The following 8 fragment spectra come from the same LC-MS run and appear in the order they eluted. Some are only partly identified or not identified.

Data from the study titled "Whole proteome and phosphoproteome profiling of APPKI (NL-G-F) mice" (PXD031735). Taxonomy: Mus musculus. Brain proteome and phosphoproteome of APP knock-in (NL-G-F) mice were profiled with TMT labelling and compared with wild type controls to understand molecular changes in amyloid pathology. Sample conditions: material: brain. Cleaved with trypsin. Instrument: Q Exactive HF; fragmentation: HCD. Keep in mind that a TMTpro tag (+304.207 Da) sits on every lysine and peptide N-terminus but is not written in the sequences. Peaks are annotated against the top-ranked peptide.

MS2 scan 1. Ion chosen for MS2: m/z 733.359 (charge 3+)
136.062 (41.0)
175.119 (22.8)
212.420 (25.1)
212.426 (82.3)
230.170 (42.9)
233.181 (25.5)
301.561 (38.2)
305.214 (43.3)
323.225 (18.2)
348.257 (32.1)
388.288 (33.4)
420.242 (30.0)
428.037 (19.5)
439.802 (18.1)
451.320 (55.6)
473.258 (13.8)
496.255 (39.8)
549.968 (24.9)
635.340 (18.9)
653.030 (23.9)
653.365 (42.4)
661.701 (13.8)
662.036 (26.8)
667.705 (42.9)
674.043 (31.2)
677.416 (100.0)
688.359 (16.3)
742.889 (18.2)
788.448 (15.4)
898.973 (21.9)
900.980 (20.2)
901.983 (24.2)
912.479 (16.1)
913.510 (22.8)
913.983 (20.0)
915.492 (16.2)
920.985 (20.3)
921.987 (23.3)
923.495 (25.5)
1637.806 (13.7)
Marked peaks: none made
Interpretation: no reliable match

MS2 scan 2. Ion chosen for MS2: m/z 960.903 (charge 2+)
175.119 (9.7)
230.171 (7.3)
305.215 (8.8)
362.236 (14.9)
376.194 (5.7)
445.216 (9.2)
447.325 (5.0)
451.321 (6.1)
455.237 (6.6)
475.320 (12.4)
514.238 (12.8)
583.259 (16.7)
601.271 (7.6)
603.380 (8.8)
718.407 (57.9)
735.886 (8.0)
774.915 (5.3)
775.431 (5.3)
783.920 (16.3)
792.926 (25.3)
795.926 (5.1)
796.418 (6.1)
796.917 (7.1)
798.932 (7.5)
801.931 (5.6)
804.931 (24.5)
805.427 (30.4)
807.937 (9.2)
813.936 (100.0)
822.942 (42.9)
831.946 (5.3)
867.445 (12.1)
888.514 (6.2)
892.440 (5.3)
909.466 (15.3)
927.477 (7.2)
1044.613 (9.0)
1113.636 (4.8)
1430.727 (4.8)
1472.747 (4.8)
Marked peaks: y1 = 175.119 | intact tag = 305.215 | b1 = 362.236 | y3 = 376.194 | y4-H3PO4 = 445.216 | a2 = 447.325 | b2 = 475.320 | b3 = 603.380 | b4 = 718.407 | b5 = 775.431 | b6 = 888.514 | b7 = 1044.613 | b8-H3PO4 = 1113.636
Interpretation: GLQDGLRS[Phospho]S[Phospho]S[Phospho]NSR
ID confidence: 90%
Other possibilities: GLQDGLRS[Phospho]S[Phospho]SNS[Phospho]R (prob. 10%)
Positional isomers that this scan does not fully resolve.
Backbone bonds with an ion: 9 of 12
Protein's organism: Mus musculus

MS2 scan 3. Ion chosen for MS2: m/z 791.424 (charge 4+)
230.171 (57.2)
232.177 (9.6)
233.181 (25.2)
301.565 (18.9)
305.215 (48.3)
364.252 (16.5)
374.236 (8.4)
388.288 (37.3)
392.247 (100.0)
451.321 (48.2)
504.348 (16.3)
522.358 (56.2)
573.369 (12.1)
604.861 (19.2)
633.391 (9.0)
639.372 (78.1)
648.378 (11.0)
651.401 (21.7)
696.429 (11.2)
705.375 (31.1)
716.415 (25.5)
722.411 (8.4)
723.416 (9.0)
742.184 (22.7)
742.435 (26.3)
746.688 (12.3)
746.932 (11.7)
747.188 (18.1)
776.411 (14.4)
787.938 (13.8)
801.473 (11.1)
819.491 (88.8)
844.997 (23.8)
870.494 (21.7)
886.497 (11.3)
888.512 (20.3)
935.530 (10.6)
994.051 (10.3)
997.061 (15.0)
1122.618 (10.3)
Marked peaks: intact tag = 305.215 | a1 = 364.252 | b1 = 392.247 | y1 = 451.321 | y2-H2O = 504.348 | y2 = 522.358 | b6(2+) = 604.861 | y3-H2O = 633.391 | b7-H3PO4(2+) = 639.372 | y3 = 651.401 | y8-H3PO4(2+) = 696.429 | b4 = 705.375 | b9-H3PO4(2+) = 723.416 | b5 = 776.411 | b10-H3PO4(2+) = 787.938 | y5-H2O = 801.473 | y5 = 819.491 | y11-H3PO4(2+) = 844.997 | y6-H3PO4 = 888.512
Interpretation: SPSEAKS[Phospho]PAEAKS[Phospho]PAEAK picked at isotope +1
ID confidence: 95%
Backbone bonds with an ion: 8 of 17
Protein's organism: Mus musculus

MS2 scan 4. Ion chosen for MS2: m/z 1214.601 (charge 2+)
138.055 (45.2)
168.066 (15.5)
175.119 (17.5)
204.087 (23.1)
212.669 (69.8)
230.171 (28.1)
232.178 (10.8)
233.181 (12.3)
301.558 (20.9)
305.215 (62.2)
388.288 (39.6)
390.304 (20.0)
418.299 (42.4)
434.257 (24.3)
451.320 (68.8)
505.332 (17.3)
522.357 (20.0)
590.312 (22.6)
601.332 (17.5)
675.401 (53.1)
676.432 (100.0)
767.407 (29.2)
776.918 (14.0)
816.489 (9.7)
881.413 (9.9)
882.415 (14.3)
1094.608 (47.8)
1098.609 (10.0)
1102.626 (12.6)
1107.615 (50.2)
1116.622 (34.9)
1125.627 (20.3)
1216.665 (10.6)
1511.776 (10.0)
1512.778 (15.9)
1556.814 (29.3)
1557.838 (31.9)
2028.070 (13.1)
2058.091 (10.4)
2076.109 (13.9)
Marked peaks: intact tag = 305.215 | a1 = 390.304 | b1 = 418.299 | y1 = 451.320 | b2 = 505.332 | y2 = 522.357 | b4-H3PO4 = 675.401 | y4 = 676.432 | y6-H3PO4 = 816.489
Interpretation: LSTS[Phospho]PATRDEAAS[Phospho]PGAK picked at isotope +1
ID confidence: 80%
Other possibilities: LST[Phospho]SPATRDEAAS[Phospho]PGAK picked at isotope +1 (prob. 5%)
Positional isomers that this scan does not fully resolve.
Protein's organism: Mus musculus

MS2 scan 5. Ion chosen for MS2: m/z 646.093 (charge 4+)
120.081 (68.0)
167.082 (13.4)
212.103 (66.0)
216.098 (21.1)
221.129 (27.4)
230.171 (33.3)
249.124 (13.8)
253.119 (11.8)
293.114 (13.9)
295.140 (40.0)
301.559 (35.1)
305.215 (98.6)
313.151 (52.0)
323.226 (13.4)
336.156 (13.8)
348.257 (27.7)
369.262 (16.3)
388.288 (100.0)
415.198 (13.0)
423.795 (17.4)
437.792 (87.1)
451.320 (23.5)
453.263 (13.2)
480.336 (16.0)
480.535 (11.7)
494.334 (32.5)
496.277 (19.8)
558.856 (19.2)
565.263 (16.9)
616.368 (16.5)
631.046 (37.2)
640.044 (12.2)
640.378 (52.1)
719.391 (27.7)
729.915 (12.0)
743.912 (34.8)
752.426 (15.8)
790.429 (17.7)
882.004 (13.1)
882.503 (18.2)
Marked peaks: F immonium = 120.081 | y2 = 253.119 | PNT-H2O internal = 295.140 | intact tag = 305.215 | PNT internal = 313.151 | y3-H2O = 336.156 | b1(2+) = 369.262 | b2(2+) = 437.792 | b3(2+) = 494.334 | b4(2+) = 558.856 | y5 = 565.263 | b5(2+) = 616.368 | b8-H3PO4(2+) = 743.912
Interpretation: KHIEDS[Phospho]GEKPNTFS
ID confidence: 98%
Backbone bonds with an ion: 7 of 13
Protein's organism: Mus musculus
Specificity: one end was not made by the enzyme

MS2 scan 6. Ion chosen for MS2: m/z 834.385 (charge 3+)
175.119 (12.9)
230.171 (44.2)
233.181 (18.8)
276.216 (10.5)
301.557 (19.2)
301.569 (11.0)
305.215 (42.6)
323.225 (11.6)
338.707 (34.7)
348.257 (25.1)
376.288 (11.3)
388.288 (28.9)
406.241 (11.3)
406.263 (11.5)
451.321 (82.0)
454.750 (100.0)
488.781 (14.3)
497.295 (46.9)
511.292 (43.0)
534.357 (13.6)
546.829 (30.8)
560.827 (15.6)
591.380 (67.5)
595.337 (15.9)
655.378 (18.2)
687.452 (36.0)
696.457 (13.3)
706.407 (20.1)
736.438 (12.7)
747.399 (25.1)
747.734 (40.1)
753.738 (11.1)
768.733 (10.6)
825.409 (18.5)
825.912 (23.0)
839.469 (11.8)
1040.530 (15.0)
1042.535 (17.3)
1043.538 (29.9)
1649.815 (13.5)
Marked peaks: intact tag = 305.215 | b3(2+) = 338.707 | b1 = 406.263 | y1 = 451.321 | b5-H3PO4(2+) = 454.750 | b6-H3PO4(2+) = 511.292 | y2-CH4SO = 534.357 | b7-H3PO4(2+) = 560.827 | y3-CH4SO = 591.380 | y3 = 655.378 | y4-CH4SO = 706.407 | b4 = 839.469
Interpretation: TNRYS[Phospho]IVS[Phospho]SEEDGM[Oxidation]K picked at isotope +1
ID confidence: 25%
Other possibilities: TNRYS[Phospho]IVSS[Phospho]EEDGM[Oxidation]K picked at isotope +1 (prob. 25%)
Positional isomers that this scan does not fully resolve.

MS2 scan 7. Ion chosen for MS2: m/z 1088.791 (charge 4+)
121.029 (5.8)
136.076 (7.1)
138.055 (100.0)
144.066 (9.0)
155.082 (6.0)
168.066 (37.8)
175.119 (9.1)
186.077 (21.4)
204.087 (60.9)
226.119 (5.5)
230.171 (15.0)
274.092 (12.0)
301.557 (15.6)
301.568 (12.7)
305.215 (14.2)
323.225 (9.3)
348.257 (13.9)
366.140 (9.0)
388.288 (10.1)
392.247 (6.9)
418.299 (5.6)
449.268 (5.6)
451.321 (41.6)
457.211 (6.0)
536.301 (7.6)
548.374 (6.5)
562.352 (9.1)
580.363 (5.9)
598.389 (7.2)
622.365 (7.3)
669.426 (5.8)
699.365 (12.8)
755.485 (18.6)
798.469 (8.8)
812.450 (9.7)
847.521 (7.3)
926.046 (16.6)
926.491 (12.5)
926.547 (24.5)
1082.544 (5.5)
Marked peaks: Y immonium = 136.076 | intact tag = 305.215 | b1 = 392.247 | b2 = 449.268 | y1 = 451.321 | b3 = 536.301 | b4 = 699.365 | y7(2+) = 755.485 | b5 = 812.450 | y10(2+) = 926.046 | b6 = 926.491 | y10(2+) M+1 = 926.547 | b8-H3PO4 = 1082.544
Interpretation: SGSYLNSS[Phospho]INSAWS[Phospho]EHSLDPEDIRDELKK picked at isotope +2
ID confidence: 10%
Other possibilities: SGSYLNSS[Phospho]INS[Phospho]AWSEHSLDPEDIRDELKK picked at isotope +2 (prob. 10%); SGSYLNSS[Phospho]INSAWSEHS[Phospho]LDPEDIRDELKK picked at isotope +2 (prob. 10%); SGSYLNS[Phospho]SINSAWS[Phospho]EHSLDPEDIRDELKK picked at isotope +2 (prob. 10%)
Positional isomers that this scan does not fully resolve.

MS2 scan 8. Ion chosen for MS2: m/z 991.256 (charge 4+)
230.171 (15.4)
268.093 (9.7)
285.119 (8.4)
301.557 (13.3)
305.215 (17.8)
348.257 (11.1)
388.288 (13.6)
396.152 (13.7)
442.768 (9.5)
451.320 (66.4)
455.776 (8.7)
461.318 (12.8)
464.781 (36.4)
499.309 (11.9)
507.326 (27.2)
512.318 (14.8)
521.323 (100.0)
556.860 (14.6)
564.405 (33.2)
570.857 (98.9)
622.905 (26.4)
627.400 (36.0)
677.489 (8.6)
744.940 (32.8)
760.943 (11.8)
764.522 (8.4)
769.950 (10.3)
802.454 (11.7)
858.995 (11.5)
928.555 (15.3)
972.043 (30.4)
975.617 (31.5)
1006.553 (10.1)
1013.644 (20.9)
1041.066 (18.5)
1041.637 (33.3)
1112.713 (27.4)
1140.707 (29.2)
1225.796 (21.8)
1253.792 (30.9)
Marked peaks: intact tag = 305.215 | y1 = 451.320 | b6-H2O(2+) = 455.776 | b1 = 461.318 | b6(2+) = 464.781 | b7-H2O(2+) = 512.318 | b7(2+) = 521.323 | y2 = 564.405 | b8(2+) = 570.857 | y8(2+) = 622.905 | b9(2+) = 627.400 | y3 = 677.489 | y10(2+) = 744.940 | y4 = 764.522 | b12-H3PO4(2+) = 769.950 | y11(2+) = 802.454 | y12(2+) = 858.995 | b6 = 928.555 | y14(2+) = 972.043 | y6 = 975.617 | y15-H3PO4(2+) = 1006.553 | a7 = 1013.644 | b7 = 1041.637 | a8 = 1112.713 | b8 = 1140.707 | a9 = 1225.796 | b9 = 1253.792
Interpretation: RPTPATLVLTS[Phospho]DQSS[Phospho]PEIDEDRIPNSLLK picked at isotope +1
ID confidence: 60%
Other possibilities: RPTPATLVLT[Phospho]SDQSS[Phospho]PEIDEDRIPNSLLK picked at isotope +1 (prob. 20%); RPTPATLVLTSDQS[Phospho]S[Phospho]PEIDEDRIPNSLLK picked at isotope +1 (prob. 5%)
Positional isomers that this scan does not fully resolve.
Protein's organism: Mus musculus